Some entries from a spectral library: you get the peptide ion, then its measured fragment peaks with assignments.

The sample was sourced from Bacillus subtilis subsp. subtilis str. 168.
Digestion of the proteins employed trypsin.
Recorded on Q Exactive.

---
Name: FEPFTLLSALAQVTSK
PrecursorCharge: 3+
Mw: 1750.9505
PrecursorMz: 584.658
peak_list:
- [101.0714, 51, "imm. Q"]
- [102.0554, 39, "imm. E"]
- [120.0810, 999, "imm. F"]
- [129.1027, 87, "y1-H2O"]
- [130.0859, 55, "y1-NH3"]
- [131.0814, 87, "int SA-CO"]
- [137.6006, 26]
- [147.1125, 89, "y1"]
- [157.1331, 160, "int AL-CO"]
- [159.0765, 56, "int SA"]
- [169.4403, 24]
- [183.0768, 30]
- [183.1129, 94, "int LS-H2O"]
- [185.1288, 82, "int AL"]
- [186.0912, 102]
- [187.1433, 45]
- [200.1027, 174, "int AQ"]
- [201.1233, 79, "int LS"]
- [216.1340, 41, "y2-H2O"]
- [217.1335, 259, "int PF-CO"]
- [228.1363, 29, "int QV"]
- [231.1144, 29]
- [234.1439, 189, "y2"]
- [245.1280, 184, "int PF"]
- [249.1238, 563, "a2"]
- [272.1603, 71, "int LSA"]
- [277.1181, 351, "b2"]
- [299.1725, 51, "int AQV"]
- [302.1473, 25]
- [311.1702, 25]
- [313.1862, 42, "int LAQ"]
- [317.1841, 30, "y6^2+"]
- [328.1654, 393]
- [335.1924, 305, "y3"]
- [346.1761, 310, "a3"]
- [352.1752, 25]
- [431.2647, 31]
- [434.2606, 191, "y4"]
- [441.2495, 96]
- [459.2615, 102, "int PFTL"]
- [470.7675, 40]
- [471.2542, 42]
- [545.2907, 81, "y5-NH3"]
- [562.3185, 164, "y5"]
- [570.3088, 30]
- [572.3400, 48, "int PFTLL"]
- [581.3067, 51]
- [622.2876, 108, "b5"]
- [633.3575, 654, "y6"]
- [717.3587, 114, "b6-H2O"]
- [735.3703, 82, "b6"]
- [746.4418, 233, "y7"]
- [782.1385, 28]
- [817.4815, 118, "y8"]
- [892.0598, 28]
- [904.5084, 315, "y9"]
- [1017.5853, 57, "y10"]
- [1018.6075, 32]
- [1064.0685, 32]
Posterior probability: 99%

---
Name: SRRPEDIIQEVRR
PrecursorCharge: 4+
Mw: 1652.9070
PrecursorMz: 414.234
peak_list:
- [101.0710, 39, "imm. Q"]
- [102.0557, 17, "imm. E"]
- [104.0533, 14]
- [110.0716, 62]
- [112.0869, 26, "imm. R-NH3"]
- [115.0865, 13]
- [120.0810, 61]
- [129.0659, 19]
- [129.1025, 140]
- [130.0607, 20]
- [130.0868, 103]
- [136.0757, 33]
- [141.0657, 18]
- [147.1129, 148]
- [157.0973, 85]
- [157.1340, 63]
- [158.0914, 14, "y1-NH3"]
- [167.0814, 13]
- [169.0967, 17]
- [173.1271, 12]
- [175.1192, 140, "y1"]
- [183.1126, 20]
- [183.1487, 21]
- [185.0556, 22]
- [185.1278, 27]
- [185.1645, 24]
- [186.6268, 11]
- [187.1079, 23]
- [197.1287, 209]
- [200.1392, 29]
- [200.6243, 36, "b3^2+"]
- [201.1235, 40]
- [205.1001, 56]
- [215.1023, 28]
- [215.1405, 17]
- [215.6483, 284, "y3^2+"]
- [225.1232, 28]
- [226.1544, 47]
- [228.1341, 16]
- [230.0779, 63]
- [239.1491, 17]
- [274.1868, 18]
- [294.1814, 29]
- [299.6749, 18]
- [304.8849, 11]
- [313.6736, 19, "b5^2+"]
- [313.8519, 11]
- [331.1228, 10]
- [334.2222, 11]
- [335.1933, 16, "y5-H2O^2+"]
- [344.1988, 12, "y5^2+"]
- [357.2490, 130]
- [373.2060, 21]
- [383.2138, 31, "b3-NH3"]
- [385.2565, 12]
- [391.2455, 21]
- [399.7273, 16]
- [400.2481, 11]
- [440.2438, 13]
- [456.7580, 20]
- [457.2798, 82, "y7^2+"]
- [457.7686, 57]
- [458.1959, 14]
- [458.2602, 61]
- [484.2672, 48, "b8^2+"]
- [495.7220, 32]
- [499.9425, 20]
- [512.2345, 13]
- [514.3016, 11]
- [514.7923, 30, "y8^2+"]
- [542.3041, 23, "y4-NH3"]
- [546.6216, 15]
- [548.2996, 32, "b9^2+"]
- [582.3990, 31]
- [583.3981, 162]
- [598.8227, 15]
- [643.3409, 41]
- [653.3379, 12]
- [670.3726, 13]
- [685.4507, 15]
- [724.3370, 20, "b6-NH3"]
- [741.3640, 228, "b6"]
- [800.4737, 80, "y6"]
- [854.4524, 80, "b7"]
- [896.4997, 53]
- [915.5184, 13]
- [1013.5895, 47]
- [1224.6335, 61, "b10"]
- [1653.9165, 999, "prec"]
- [1672.3287, 11]
Posterior probability: 99%

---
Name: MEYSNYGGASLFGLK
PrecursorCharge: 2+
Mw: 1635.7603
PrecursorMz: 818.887
peak_list:
- [104.0534, 200, "imm. M"]
- [107.2316, 64]
- [123.2977, 66]
- [129.1025, 170, "y1-H2O"]
- [130.0867, 76, "y1-NH3"]
- [136.0757, 730, "imm. Y"]
- [147.1129, 166, "y1"]
- [169.0364, 62]
- [188.0745, 219]
- [201.0703, 94]
- [233.0961, 551, "a2"]
- [235.1192, 121]
- [261.0904, 999, "b2"]
- [304.8309, 112]
- [317.2199, 229, "y3"]
- [424.1501, 214, "b3"]
- [428.7903, 104]
- [533.6445, 71]
- [664.3961, 136, "y6"]
- [745.3494, 73]
- [792.4575, 93, "y8"]
- [849.4802, 562, "y9"]
- [850.4940, 189]
- [1012.5446, 187, "y10"]
- [1126.5911, 142, "y11"]
- [1213.6201, 198, "y12"]
- [1297.3331, 74]
- [1376.6821, 118, "y13"]
- [1687.6089, 79]
Posterior probability: 99%

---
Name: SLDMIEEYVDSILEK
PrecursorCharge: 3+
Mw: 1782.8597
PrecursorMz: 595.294
peak_list:
- [102.0553, 119, "imm. E"]
- [104.0529, 16, "imm. M"]
- [119.0493, 59]
- [128.1073, 18]
- [129.1022, 67, "y1-H2O"]
- [130.0501, 22]
- [130.0861, 50, "y1-NH3"]
- [136.0759, 999, "imm. Y"]
- [147.1125, 123, "y1"]
- [171.0753, 46]
- [173.1288, 637, "a2"]
- [177.5123, 14]
- [201.1239, 154, "b2"]
- [215.1031, 19, "int VD"]
- [215.1391, 58, "int IE-CO"]
- [217.1368, 55]
- [219.0796, 61, "int DM-CO"]
- [227.1732, 18, "int IL"]
- [235.1432, 97, "int YV-CO"]
- [240.1343, 15]
- [243.1343, 113, "int IE"]
- [247.0745, 134, "int DM"]
- [258.1451, 86, "y2-H2O"]
- [259.0930, 43, "int EE"]
- [263.1368, 30, "int YV"]
- [276.1557, 118, "y2"]
- [298.1399, 124, "b3-H2O"]
- [302.1340, 19, "int VDS"]
- [305.0239, 45]
- [314.2049, 19, "int SIL"]
- [316.1503, 407, "b3"]
- [331.6242, 17]
- [355.0720, 30]
- [357.0658, 49]
- [360.1591, 27, "int LDM"]
- [371.1909, 32]
- [374.1772, 17, "int MIE"]
- [389.2390, 163, "y3"]
- [397.2059, 17]
- [429.1772, 36, "b4-H2O"]
- [429.2360, 59, "int DSIL"]
- [447.1890, 75, "b4"]
- [489.1989, 20, "int DMIE"]
- [502.3237, 55, "y4"]
- [503.2094, 17]
- [532.2817, 28, "a5"]
- [540.2593, 24]
- [560.2768, 38, "b5"]
- [589.3549, 155, "y5"]
- [704.3837, 390, "y6"]
- [746.2638, 19]
- [803.4520, 195, "y7"]
- [963.3143, 17]
- [966.5065, 72, "y8"]
- [1069.5531, 18]
- [1095.5673, 19, "y9"]
- [1225.5938, 16]
Posterior probability: 99%